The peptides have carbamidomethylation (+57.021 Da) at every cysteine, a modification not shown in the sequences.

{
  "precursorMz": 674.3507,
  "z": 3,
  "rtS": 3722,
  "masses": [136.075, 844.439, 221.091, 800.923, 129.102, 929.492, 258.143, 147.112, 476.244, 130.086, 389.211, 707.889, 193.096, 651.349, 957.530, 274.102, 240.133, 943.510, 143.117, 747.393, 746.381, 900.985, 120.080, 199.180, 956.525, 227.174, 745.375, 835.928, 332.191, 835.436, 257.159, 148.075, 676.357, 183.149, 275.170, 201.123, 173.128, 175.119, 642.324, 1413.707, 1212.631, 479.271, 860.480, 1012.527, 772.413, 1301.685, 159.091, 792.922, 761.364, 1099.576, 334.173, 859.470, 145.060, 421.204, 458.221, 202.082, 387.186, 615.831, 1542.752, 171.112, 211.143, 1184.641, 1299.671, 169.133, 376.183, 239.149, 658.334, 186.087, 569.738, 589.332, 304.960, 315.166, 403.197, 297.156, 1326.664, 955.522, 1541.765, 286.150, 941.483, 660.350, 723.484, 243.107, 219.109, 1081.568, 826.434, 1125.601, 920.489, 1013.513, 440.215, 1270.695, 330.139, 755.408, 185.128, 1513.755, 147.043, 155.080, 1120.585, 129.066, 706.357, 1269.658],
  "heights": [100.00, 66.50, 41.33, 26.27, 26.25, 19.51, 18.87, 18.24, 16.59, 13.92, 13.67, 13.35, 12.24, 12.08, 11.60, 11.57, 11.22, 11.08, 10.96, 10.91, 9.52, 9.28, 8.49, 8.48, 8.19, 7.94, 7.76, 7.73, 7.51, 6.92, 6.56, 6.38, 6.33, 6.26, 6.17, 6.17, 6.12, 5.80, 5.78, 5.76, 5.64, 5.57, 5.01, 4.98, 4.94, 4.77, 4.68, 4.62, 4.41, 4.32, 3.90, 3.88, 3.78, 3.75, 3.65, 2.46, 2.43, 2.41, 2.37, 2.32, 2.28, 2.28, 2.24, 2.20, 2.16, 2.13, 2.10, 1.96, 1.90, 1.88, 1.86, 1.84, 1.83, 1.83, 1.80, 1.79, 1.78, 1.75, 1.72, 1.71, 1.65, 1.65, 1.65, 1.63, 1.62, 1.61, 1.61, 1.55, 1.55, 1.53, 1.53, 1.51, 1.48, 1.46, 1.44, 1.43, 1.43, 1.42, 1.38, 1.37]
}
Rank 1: YGISGELAMRPVASLSGGQK (confidence 99%)
Mods: none | Molecular formula: C87H145N25O28S | Calculated mass: 2020.0412 Da | Precursor neutral mass: 2020.030 Da
Annotation: 147.112 [y1] | 275.170 [y2] | 332.191 [y3] | 389.211 [y4] | 476.244 [y5] | 589.332 [y6] | 676.357 [y7] | 747.393 [y8] | 943.510 [y10] | 615.831 [y12 2+] | 1301.685 [y13] | 651.349 [y13 2+] | 707.889 [y14 2+] | 772.413 [y15 2+] | 800.923 [y16 2+] | 844.439 [y17 2+] | 900.985 [y18 2+] | 929.492 [y19 2+] | 221.091 [b2] | 334.173 [b3] | 421.204 [b4] | 129.102 [y1-H2O] | 130.086 [y1-NH3] | 257.159 [y2-H2O] | 258.143 [y2-NH3] | 315.166 [y3-NH3] | 1212.631 [y12-H2O] | 835.436 [y17-H2O 2+] | 835.928 [y17-NH3 2+] | 920.489 [y19-H2O 2+] | 403.197 [b4-H2O] | 193.096 [a2] | 143.117 [GI-CO internal] | 145.060 [SG internal] | 171.112 [GI internal] | 173.128 [IS-CO internal] | 185.128 [LA internal] | 186.087 [GQ internal] | 201.123 [IS internal] | 202.082 [SGG internal] | 243.107 [GGQ internal] | 274.102 [SGE internal] | 330.139 [SGGQ internal] | 387.186 [ISGE internal] | 136.075 [immonium Y]

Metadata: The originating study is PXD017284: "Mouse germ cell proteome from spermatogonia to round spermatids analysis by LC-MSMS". The sample derives from Mus musculus. Sample details: material: male germ cells; fraction: fraction 5. Protease for the digest: trypsin. MS instrument: Q Exactive HF | fragmentation: HCD.